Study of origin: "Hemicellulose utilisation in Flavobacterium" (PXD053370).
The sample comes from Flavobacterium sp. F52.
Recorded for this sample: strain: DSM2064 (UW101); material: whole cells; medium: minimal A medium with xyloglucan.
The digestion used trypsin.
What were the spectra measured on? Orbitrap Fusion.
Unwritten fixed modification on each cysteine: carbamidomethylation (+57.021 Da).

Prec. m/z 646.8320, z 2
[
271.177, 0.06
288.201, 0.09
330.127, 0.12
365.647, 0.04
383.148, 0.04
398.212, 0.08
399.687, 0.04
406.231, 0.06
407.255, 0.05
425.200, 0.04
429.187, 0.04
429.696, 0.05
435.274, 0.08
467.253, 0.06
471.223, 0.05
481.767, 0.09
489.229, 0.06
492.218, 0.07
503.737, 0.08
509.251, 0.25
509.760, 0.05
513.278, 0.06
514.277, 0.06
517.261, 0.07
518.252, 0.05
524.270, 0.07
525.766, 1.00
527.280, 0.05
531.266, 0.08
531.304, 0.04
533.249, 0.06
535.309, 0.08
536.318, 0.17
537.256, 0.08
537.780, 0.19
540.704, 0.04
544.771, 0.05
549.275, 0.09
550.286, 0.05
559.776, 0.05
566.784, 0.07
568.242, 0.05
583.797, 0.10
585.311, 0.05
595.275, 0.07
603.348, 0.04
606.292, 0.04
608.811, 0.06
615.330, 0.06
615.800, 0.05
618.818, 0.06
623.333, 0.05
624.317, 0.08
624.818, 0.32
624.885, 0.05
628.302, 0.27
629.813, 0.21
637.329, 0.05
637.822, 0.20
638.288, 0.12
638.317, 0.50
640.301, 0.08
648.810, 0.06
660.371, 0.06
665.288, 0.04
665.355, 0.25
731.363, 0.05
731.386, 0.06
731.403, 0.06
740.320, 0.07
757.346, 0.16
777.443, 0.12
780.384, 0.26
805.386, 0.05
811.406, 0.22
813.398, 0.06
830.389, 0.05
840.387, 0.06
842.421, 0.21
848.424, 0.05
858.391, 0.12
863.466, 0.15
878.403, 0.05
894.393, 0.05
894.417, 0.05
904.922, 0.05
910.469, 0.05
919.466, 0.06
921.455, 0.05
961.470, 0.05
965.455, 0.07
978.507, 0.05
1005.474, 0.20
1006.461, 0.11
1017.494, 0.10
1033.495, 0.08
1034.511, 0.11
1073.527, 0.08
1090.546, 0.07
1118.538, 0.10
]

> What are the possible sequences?
1. LENRDETFIR - confident

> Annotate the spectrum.
y8++ 525.766; parent-NH3++ 638.317; b5 628.302; y6 780.384; y5 665.355; b8 1005.474; parent-H2O++ 637.822; y4 536.318; b6 757.346; b7 858.391; b9 1118.538; y2 288.201; y8-NH3 1033.495; y3 435.274; y8-NH3++ 517.261; b6-NH3 740.320; a9 1090.546; y2-NH3 271.177; b7-H2O 840.387; b4 513.278; y7-NH3 919.466; b7++ 429.696; b9++ 559.776